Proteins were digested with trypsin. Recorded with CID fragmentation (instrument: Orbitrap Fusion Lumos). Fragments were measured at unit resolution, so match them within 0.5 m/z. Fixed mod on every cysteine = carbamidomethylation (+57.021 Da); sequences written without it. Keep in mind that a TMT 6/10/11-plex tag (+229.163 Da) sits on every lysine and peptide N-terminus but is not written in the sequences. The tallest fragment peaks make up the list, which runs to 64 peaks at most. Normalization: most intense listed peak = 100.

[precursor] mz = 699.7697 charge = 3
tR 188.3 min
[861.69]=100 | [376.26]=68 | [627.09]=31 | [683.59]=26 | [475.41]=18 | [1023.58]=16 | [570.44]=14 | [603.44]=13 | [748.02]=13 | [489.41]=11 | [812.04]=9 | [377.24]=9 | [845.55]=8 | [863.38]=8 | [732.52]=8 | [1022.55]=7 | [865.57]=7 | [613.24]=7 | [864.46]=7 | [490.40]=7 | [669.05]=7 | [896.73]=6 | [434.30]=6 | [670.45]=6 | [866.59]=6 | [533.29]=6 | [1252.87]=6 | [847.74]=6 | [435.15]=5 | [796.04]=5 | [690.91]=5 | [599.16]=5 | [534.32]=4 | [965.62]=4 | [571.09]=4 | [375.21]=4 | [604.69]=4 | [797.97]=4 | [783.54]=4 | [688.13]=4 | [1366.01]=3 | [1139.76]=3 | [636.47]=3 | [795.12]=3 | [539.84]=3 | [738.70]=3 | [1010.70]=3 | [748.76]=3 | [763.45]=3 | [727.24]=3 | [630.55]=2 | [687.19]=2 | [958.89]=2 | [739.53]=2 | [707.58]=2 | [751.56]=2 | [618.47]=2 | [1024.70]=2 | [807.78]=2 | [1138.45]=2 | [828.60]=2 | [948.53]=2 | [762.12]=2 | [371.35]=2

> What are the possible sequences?
DLLVLLNEILEQVK [almost certain, 99%]

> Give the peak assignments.
861.69 is b(13)++; 376.26 is y(1)+; 627.09 is b(9)++; 683.59 is b(10)++; 475.41 is y(2)+; 570.44 is b(8)++; 603.44 is y(3)+; 748.02 is b(11)++; 377.24 is y(1)+ isotope; 845.55 is y(5)+; 732.52 is y(4)+; 896.73 is b(6)+; 670.45 is b(4)+; 1252.87 is b(9)+; 783.54 is b(5)+; 1366.01 is b(10)+; 1139.76 is b(8)+; 1010.70 is b(7)+

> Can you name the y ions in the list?
y1, y2, y3, y4 and y5.